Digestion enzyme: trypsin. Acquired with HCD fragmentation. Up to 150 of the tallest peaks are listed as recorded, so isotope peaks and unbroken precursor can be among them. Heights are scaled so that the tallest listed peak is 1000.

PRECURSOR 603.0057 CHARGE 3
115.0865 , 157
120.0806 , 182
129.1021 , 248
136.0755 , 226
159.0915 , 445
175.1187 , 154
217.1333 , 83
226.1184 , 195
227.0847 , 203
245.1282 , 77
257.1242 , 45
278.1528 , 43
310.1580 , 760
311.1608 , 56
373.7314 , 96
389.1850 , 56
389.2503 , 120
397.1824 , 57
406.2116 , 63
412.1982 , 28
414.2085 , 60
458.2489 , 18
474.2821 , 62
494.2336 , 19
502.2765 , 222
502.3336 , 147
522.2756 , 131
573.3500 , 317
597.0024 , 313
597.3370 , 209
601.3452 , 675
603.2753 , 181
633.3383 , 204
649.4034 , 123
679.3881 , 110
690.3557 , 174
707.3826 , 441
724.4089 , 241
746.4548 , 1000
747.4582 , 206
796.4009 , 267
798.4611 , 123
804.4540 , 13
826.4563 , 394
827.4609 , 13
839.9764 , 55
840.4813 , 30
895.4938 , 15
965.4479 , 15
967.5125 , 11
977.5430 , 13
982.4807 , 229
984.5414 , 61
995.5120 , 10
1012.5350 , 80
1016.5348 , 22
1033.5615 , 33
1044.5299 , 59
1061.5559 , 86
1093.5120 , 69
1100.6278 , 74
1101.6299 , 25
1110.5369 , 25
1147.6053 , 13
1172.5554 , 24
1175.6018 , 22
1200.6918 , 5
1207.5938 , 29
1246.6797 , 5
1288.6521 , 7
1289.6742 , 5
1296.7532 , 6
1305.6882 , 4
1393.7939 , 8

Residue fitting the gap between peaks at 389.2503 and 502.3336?
Here the gap is 113.0833, a match for leucine or isoleucine (L/I) with its residue mass of 113.0841.

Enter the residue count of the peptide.
It contains 13 residues.

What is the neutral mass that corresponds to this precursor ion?
The neutral mass is 1805.995 Da, from (m/z − 1.00728) × 3.

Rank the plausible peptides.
{"QERPPVK[Biotin]PFILTR": 0.90}

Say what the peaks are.
imm F (120.0806), y1 (175.1187), y6^2 (373.7314), y3 (389.2503), b3-17 (397.1824), b3 (414.2085), b4-17 (494.2336), y4 (502.3336), b7-18^2 (522.2756), parent-18^3 (597.0024), parent-18^3 13C (597.3370), y5 (649.4034), a6 (679.3881), b6-17 (690.3557), b6 (707.3826), y6 (746.4548), y6 13C (747.4582), y12^2 (839.9764), y12^2 13C (840.4813), a7 (1033.5615), b7-17 (1044.5299), b7 (1061.5559), y7 (1100.6278), y7 13C (1101.6299), b9-17 (1288.6521), y9 (1296.7532), y10 (1393.7939)